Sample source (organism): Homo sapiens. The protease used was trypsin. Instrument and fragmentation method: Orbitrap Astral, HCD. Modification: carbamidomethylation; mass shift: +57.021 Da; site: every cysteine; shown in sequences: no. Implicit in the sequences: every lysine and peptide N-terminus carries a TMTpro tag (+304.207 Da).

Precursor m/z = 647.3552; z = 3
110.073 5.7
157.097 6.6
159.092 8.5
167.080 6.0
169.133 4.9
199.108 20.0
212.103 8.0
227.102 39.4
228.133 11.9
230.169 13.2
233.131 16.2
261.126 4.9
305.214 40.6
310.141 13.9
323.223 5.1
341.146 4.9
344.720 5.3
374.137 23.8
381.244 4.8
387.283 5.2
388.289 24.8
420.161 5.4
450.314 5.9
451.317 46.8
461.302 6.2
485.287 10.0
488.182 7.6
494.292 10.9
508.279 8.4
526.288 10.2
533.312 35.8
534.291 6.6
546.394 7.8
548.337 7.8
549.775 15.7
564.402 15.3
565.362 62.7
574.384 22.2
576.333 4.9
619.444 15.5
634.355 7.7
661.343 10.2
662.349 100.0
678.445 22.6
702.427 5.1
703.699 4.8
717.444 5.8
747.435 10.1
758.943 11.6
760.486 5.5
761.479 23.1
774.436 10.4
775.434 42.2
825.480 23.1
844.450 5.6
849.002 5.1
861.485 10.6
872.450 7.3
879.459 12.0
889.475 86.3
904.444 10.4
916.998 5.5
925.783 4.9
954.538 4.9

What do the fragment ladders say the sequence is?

A precursor at m/z 647.3552 with charge 3+ means a neutral mass of 1939.044 Da.

y series, C-terminal end first, starting from the mass of water plus a proton (19.018):
y1 451.317: +432.299 = K(+304.21)
y2 565.362: +114.045 = N
y3 678.445: +113.083 = L/I
y4 825.480: +147.035 = M(+15.99)
Last y -> MH+ (whole peptide): 1114.57 = residues not identified by this step

b series | from N-terminus | start H+ (1.007):
b2 533.312: +532.305 = a gap (could be D + L/I, or E + V, or M + P, or N + N, after taking off the terminal +304.21, in either order)
b3 662.349: +129.037 = E
b4 775.434: +113.085 = L/I
b5 889.475: +114.041 = N

Joining the ladders at b 889.475 and y 825.480: 226.10 = a gap (could be E + P, in either order)

Putting the steps together: [532.305 Da]ELN[226.10 Da]M(+15.99)LNK. This is not a full sequence. Read L as L or I.

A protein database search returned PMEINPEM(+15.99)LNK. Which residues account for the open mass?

532.305: (+304.21)-PM, 532.300 by calculation
226.10: PE, 226.095 by calculation
The whole peptide comes to 1939.040 Da, against 1939.044 measured.

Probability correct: 0.98
Fragment annotation: 662.35 = b3 | 889.48 = b5 | 565.36 = y2 | 451.32 = y1 | 775.43 = b4 | 305.21 = whole tag | 227.10 = internal PE | 533.31 = b2 | 374.14 = internal PEM(+15.99) | 761.48 = y4-CH4SO | 825.48 = y4 | 678.45 = y3 | 199.11 = internal PE-CO | 233.13 = internal M(+15.99)L-CO | 228.13 = internal IN | 494.29 = y6-CH4SO²⁺ | 861.49 = a5 | 526.29 = y6²⁺ | 747.44 = a4 | 212.10 = internal NP | 548.34 = y2-NH3 | 634.36 = a3 | 488.18 = internal NPEM(+15.99) | 872.45 = b5-NH3 | 261.13 = internal M(+15.99)L | 341.15 = internal NPE